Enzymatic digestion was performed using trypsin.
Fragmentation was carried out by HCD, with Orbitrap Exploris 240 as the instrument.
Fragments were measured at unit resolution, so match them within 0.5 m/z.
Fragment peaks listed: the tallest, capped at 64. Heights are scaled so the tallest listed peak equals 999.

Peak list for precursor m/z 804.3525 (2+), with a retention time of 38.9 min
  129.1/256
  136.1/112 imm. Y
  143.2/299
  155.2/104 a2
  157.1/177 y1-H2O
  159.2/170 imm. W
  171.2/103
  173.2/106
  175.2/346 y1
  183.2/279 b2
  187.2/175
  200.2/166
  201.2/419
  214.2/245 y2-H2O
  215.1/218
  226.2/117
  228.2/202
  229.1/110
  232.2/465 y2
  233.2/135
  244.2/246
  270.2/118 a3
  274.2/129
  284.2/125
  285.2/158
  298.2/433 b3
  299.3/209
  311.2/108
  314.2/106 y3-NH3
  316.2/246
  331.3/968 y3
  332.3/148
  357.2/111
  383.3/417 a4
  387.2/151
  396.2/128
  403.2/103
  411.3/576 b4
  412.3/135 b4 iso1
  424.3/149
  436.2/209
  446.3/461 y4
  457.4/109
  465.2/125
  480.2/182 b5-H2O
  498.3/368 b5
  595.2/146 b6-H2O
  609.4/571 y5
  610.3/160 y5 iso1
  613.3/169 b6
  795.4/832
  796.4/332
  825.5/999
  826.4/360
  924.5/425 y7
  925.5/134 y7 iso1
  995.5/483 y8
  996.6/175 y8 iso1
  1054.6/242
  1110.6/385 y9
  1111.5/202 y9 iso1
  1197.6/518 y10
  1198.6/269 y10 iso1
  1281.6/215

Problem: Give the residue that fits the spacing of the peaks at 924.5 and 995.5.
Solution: A gap of 71.0 fits alanine (A), residue mass 71.0.

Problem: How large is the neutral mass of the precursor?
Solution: The calculation (m/z − 1.00728) × 2 returns 1606.690 Da.

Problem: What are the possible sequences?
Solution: [-17.0265]-QADLSDAEWYDVGR (firm, 99%)

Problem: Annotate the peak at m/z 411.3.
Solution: At m/z 411.3 the ion is b4, which denotes the first 4 residues (QADL), charge 1+.

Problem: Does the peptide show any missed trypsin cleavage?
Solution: Zero missed sites.

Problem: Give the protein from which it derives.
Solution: Hexamerin 70c (Hex70c, A0A8U1C2Y4), residues 48 to 61.

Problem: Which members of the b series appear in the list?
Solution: b2, b3, b4, b5 and b6.